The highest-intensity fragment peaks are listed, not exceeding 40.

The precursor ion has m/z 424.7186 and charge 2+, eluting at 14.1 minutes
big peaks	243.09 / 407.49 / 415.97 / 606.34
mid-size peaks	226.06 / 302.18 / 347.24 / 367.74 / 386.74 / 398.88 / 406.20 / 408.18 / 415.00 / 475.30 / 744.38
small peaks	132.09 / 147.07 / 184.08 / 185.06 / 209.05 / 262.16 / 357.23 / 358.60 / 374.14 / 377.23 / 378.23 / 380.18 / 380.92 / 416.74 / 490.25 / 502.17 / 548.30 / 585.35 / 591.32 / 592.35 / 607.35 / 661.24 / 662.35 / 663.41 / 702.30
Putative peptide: NQMQSLK [almost certain, 99%]
PTMs: none
Chemical formula: C34H61N11O12S
Precursor mass error: +0.5 ppm
Cleavages seen: 5 of 6
Order taken from the database: S5-L6
Peak annotations:
- y5, 606.34
- precursor-H2O++, 415.97
- b2, 243.09
- y4, 475.30
- b2-NH3, 226.06
- y3, 347.24
- y6++, 367.74
- b3, 374.14
- y5 isotope, 607.35
- b4, 502.17
- b3-NH3, 357.23
- y1, 147.07
- b6, 702.30

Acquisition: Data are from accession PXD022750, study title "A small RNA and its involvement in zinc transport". This sample is of Haloferax volcanii origin. Recorded for this sample: strain: H66; genotype: wild type; material: cells; extract: cytosolic fraction; medium: Hv-Ca medium with uracil; time: exponential phase (OD650 0.6-0.74). Enzymatic digestion was performed using trypsin. For these measurements the instrument was LTQ Orbitrap Velos and fragmentation was done by CID. Fragment tolerance: 0.5 m/z.